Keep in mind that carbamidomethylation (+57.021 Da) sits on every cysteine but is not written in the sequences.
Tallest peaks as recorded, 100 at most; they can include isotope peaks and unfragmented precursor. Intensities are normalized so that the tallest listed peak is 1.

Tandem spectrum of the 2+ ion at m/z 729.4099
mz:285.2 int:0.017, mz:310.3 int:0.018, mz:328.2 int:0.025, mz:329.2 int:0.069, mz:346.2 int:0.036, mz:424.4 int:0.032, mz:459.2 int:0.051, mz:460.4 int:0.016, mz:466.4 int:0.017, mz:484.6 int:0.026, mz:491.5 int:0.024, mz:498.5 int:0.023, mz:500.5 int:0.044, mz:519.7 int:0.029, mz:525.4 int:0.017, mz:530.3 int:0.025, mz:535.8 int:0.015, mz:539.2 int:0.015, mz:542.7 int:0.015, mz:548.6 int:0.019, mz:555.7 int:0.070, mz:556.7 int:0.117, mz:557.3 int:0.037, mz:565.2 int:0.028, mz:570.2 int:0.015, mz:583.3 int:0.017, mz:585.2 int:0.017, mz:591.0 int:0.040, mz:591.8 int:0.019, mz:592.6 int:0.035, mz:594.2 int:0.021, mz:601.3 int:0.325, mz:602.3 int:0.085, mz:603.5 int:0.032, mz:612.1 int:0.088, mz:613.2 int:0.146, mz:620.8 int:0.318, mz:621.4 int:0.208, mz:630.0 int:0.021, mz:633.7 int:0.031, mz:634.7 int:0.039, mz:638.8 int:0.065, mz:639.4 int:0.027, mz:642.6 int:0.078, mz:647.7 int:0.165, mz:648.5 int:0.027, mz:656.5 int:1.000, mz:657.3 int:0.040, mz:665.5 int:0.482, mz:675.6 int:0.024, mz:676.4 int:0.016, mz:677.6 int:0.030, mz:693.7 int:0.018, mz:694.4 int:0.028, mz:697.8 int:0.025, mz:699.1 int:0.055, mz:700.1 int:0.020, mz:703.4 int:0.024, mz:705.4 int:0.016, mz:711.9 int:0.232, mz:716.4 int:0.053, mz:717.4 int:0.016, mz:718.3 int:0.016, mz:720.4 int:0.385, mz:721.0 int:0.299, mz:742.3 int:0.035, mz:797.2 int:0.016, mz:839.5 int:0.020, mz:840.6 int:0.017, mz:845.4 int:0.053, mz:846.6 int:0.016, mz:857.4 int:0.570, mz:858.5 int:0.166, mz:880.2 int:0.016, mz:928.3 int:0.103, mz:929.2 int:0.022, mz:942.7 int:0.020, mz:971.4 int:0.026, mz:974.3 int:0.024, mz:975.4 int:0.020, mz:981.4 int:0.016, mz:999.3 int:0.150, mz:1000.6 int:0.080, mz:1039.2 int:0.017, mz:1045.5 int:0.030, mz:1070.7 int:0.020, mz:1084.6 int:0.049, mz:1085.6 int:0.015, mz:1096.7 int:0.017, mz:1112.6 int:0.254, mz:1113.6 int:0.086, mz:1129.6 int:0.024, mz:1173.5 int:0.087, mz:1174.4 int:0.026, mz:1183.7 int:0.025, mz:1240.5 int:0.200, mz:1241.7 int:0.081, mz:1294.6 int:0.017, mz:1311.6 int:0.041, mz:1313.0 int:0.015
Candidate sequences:
1) KRKAEEDAALQAK (confident)
PTMs: none; Molecular formula: C61H108N20O21; Matched intensity: 63%; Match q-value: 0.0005; Neutral mass: 1456.805 Da; Order not fixed by the main ion series: A12-K13
Fragment assignments:
y3 346.2
y4 459.2
y4 isotope 460.4
y5 530.3
b10++ 556.7
y6 601.3
y6 isotope 602.3
b5 613.2
b11++ 620.8
b12++ or y12-H2O++ 656.5
y12++ 665.5
y7 716.4
y7 isotope 717.4
precursor-H2O++ 720.4
b6 742.3
y8 845.4
y8 isotope 846.6
b7 857.4
b7 isotope 858.5
b8 928.3
b8 isotope 929.2
a9 971.4
y9 974.3
b9 999.3
y10 1045.5
b10 1112.6
b10 isotope 1113.6
y11 1173.5
y11 isotope 1174.4
b11 1240.5

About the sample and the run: Sample from Homo sapiens. Recorded for this sample: material: cultured cells; health: colorectal cancer; mixed cell lines: SW480 (non-metastatic) and SW620 (metastatic). The peptides come from proteins digested with trypsin. Acquired on LTQ Orbitrap Velos. Fragment tolerance: 0.5 m/z.